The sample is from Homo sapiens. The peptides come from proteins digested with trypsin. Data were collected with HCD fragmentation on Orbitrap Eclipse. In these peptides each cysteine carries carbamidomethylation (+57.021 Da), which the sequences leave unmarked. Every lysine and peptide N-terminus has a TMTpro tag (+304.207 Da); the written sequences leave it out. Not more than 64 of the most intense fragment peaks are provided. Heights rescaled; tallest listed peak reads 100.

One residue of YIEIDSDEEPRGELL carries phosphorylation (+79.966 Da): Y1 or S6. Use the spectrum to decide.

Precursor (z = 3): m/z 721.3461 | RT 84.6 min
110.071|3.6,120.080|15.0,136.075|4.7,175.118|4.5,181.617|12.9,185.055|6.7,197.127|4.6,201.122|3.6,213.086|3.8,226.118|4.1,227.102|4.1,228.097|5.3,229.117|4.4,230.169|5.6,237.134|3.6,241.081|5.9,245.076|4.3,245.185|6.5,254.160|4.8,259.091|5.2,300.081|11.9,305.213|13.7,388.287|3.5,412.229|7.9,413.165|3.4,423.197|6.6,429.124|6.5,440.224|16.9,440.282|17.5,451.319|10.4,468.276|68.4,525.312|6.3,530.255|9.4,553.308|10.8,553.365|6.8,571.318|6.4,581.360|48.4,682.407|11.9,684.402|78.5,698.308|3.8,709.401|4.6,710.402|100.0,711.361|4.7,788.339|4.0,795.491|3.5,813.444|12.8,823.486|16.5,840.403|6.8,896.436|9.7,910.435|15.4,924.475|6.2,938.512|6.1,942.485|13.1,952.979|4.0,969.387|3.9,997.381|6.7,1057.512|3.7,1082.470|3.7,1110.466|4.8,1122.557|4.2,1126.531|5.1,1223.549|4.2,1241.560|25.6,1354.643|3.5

The site that agrees with b1 at 468.276, b2 at 581.360 and b3 at 710.402 is S6 and not Y1. It is on S6, making the peptide YIEIDS[+79.9663]DEEPRGELL.

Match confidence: 0.99
Peak assignments:
245.19 → y2
684.40 → y6
813.44 → y7
942.49 → y8
1057.51 → y9
468.28 → b1
581.36 → b2
710.40 → b3
823.49 → b4
938.51 → b5
924.48 → y8-H2O
1126.53 → y10-H3PO4
1241.56 → y11-H3PO4
1354.64 → y12-H3PO4
1122.56 → b7-H3PO4
910.44 → b13-H3PO4++
440.28 → a1
553.37 → a2
682.41 → a3
795.49 → a4
201.12 → ID-CO internal
227.10 → EP internal
229.12 → ID internal
241.08 → EE-H2O internal
245.08 → DE internal
254.16 → PR internal
259.09 → EE internal
440.22 → EPRG internal
553.31 → PRGEL internal
136.08 → Y immonium
305.21 → tag ion